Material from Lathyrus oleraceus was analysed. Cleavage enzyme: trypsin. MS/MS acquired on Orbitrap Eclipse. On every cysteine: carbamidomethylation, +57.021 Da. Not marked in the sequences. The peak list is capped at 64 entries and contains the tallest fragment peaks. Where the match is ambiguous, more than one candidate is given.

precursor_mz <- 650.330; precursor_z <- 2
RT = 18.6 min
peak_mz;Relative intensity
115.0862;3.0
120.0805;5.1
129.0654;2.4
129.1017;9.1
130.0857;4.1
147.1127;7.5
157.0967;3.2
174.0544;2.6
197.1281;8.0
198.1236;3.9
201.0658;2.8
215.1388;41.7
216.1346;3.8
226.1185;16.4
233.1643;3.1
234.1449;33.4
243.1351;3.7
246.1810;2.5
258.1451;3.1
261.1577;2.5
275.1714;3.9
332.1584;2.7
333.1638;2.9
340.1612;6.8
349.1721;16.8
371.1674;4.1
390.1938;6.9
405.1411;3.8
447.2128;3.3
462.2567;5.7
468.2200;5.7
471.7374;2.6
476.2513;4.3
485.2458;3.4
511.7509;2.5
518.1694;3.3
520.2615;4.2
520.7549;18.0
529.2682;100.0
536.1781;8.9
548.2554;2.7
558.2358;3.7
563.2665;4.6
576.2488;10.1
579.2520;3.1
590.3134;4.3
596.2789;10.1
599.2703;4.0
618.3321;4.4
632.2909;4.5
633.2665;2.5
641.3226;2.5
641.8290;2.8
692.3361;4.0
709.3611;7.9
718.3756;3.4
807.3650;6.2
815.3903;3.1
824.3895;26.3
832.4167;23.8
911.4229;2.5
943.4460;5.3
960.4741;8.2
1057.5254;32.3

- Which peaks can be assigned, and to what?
  529.2682 → y_9²⁺
215.1388 → a_2
234.1449 → y_2
1057.5254 → y_9
832.4167 → y_7
520.7549 → y_9-NH3²⁺
349.1721 → y_3
226.1185 → internal PQ
596.2789 → internal PQNQQ
129.1017 → y_1-H2O
960.4741 → y_8
709.3611 → internal PQNQQI
147.1127 → y_1
340.1612 → internal PQN
462.2567 → y_4
468.2200 → internal PQNQ
943.4460 → y_8-NH3
590.3134 → y_5
520.2615 → y_9-H2O²⁺
371.1674 → internal QNQ
130.0857 → y_1-NH3
692.3361 → b_6-H2O
198.1236 → internal PQ-CO
216.1346 → y_2-H2O
243.1351 → b_2
718.3756 → y_6
815.3903 → y_7-NH3
641.8290 → parent-H2O²⁺ iso1
471.7374 → y_8-H2O²⁺
641.3226 → parent-H2O²⁺

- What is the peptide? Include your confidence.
  1) EIPQNQQIN[Deamidated]SK 0.99

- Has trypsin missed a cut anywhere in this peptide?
  It has none.

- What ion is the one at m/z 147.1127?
  The ion y_1 accounts for m/z 147.1127: the last residue (K), charge 1+.

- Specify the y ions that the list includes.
  y1, y2, y3, y4, y5, y6, y7, y8 and y9.